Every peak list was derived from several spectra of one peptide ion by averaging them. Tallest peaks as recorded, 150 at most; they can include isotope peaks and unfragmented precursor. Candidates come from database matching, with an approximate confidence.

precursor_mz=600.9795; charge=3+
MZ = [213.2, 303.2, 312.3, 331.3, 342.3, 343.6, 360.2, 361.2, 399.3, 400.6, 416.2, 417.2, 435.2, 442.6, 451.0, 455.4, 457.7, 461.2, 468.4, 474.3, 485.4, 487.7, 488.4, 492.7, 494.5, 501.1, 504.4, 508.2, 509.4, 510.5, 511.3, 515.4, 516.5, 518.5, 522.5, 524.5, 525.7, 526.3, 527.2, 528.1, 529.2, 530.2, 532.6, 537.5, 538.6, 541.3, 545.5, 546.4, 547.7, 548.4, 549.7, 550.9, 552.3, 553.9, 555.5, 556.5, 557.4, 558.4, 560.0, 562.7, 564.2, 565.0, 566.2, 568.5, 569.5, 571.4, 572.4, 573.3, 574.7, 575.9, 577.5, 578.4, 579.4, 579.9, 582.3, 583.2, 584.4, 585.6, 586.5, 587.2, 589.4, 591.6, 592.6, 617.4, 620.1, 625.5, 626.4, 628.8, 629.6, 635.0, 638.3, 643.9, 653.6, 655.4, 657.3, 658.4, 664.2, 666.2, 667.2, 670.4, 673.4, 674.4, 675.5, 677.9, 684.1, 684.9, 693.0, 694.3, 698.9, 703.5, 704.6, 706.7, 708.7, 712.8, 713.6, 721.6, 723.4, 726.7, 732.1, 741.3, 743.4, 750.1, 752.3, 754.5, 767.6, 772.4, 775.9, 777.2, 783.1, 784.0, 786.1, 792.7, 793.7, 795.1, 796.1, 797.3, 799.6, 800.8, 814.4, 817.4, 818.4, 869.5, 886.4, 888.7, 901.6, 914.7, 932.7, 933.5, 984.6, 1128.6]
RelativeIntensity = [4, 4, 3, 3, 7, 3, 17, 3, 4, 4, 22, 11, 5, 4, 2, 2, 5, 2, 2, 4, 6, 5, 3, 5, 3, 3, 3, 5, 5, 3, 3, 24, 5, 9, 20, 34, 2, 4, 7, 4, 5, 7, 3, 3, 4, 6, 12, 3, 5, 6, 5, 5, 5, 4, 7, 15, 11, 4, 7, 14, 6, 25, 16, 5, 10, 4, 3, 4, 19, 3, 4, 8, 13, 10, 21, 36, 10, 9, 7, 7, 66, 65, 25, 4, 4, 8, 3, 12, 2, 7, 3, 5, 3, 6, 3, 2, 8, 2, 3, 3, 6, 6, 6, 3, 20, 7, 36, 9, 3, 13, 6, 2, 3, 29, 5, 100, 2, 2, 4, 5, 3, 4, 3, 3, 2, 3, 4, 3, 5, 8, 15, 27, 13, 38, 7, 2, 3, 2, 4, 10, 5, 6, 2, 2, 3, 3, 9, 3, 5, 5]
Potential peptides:
1. DPFGGAKPVDNTSVLQR 0.99
Modifications: none | Calculated mass: 1799.9166 Da | Backbone bonds with an ion: 13 of 16 | Taxon: Schizosaccharomyces pombe
Explained peaks:
- 721.6: y14²⁺
- 591.6: b12-H2O²⁺
- 795.1: y15²⁺
- 693.0: y13²⁺
- 565.0: y10²⁺
- 515.4: y4
- 416.2: y3
- 360.2: b3
- 786.1: y15-H2O²⁺
- 562.7: y16³⁺
- 703.5: y6
- 628.8: y11²⁺
- 817.4: y7
- 932.7: y8
- 673.4: b7
- 704.6: y6 13C
- 869.5: b9
- 984.6: b10
- 1128.6: y10
- 818.4: y7 13C
- 303.2: y2
- 213.2: b2
- 474.3: b5
- 361.2: b3 13C

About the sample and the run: Material from Schizosaccharomyces pombe was analysed. MS/MS fragmentation: CID. MS2 resolution: low (0.5 m/z tolerance).